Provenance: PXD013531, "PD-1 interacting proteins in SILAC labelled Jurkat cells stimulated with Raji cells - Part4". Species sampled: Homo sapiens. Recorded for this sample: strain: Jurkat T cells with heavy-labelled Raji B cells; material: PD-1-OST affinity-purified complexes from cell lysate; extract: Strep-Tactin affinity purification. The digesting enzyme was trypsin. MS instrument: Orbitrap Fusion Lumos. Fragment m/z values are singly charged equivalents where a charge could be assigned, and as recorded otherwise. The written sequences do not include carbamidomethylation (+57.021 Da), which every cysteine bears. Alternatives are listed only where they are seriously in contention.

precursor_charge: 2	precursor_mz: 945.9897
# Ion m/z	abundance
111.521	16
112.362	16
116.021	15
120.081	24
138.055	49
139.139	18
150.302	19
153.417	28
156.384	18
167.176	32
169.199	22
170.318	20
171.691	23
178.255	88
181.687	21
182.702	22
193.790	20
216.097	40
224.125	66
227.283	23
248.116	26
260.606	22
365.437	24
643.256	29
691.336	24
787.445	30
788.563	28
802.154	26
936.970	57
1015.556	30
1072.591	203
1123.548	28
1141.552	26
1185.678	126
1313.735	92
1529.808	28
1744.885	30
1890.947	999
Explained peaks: 1072.591 [b8], 1185.678 [b9], 1313.735 [b10], 787.445 [b6], 1744.885 [b14], 1529.808 [b12]
Assignment: R[Label:13C(6)15N(4)]HEILQWVLQTDSQQ (likely, 80%)
Precursor neutral mass: 1889.965 Da